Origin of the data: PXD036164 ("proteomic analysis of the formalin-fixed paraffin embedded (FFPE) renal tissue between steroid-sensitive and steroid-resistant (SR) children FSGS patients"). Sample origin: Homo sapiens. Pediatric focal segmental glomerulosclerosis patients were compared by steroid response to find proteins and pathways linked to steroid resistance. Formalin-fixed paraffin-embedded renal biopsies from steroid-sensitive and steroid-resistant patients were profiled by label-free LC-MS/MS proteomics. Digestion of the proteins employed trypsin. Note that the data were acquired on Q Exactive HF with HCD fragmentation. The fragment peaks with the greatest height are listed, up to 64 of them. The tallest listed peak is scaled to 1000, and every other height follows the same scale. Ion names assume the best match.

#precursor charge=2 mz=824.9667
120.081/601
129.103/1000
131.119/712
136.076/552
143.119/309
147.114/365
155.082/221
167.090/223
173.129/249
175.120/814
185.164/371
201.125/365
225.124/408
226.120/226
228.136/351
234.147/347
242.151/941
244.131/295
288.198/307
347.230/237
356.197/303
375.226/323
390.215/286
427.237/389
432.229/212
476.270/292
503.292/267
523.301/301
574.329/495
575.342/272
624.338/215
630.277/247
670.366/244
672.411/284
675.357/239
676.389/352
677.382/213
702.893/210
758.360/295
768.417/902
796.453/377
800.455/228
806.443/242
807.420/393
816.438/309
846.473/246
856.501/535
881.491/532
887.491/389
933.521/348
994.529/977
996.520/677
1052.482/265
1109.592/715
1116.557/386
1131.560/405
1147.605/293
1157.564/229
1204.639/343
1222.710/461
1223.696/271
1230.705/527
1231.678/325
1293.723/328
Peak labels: 175.120 [y1] | 228.136 [b2] | 242.151 [int(ALG)] | 356.197 [b3] | 390.215 [y4] | 427.237 [b4] | 503.292 [y5] | 574.329 [y6] | 702.893 [y13-NH3 2+] | 768.417 [b7] | 816.438 [parent-NH3 2+] | 881.491 [y8] | 996.520 [y9] | 1109.592 [y10] | 1222.710 [y11] | 1293.723 [y12]
Assignment: LNQALLDLH(cam)ALGSAR
Conf.: fair
Precursor neutral mass: 1647.919 Da